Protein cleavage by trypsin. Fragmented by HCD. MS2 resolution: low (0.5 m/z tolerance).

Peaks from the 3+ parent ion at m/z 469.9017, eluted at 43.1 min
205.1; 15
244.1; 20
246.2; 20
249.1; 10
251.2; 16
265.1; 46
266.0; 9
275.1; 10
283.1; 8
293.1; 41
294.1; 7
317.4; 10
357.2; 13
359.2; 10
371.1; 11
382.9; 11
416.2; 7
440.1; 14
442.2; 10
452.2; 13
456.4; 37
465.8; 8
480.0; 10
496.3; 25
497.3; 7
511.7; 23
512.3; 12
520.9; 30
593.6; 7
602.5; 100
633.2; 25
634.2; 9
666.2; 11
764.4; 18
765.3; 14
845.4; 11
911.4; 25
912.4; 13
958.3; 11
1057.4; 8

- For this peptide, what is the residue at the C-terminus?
  K, that is, lysine.

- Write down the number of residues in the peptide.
  Residues: 11.

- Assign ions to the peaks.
  y2 +VK (246.2), y3 +L (359.2), y4 +H (496.3), y5 +H (633.2), y5++ (317.4), y6 +M (764.4), y6++ (382.9), y7 +F (911.4), y7++ (456.4), y8++ +E (520.9), y9++ +Y (602.5), b2 +GF (205.1), y9-H2O++ (593.6), b4++ or y4++ (249.1), y5 isotope (634.2)

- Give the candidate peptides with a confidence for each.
  1. GFYEFMHHLVK (prob. 0.99)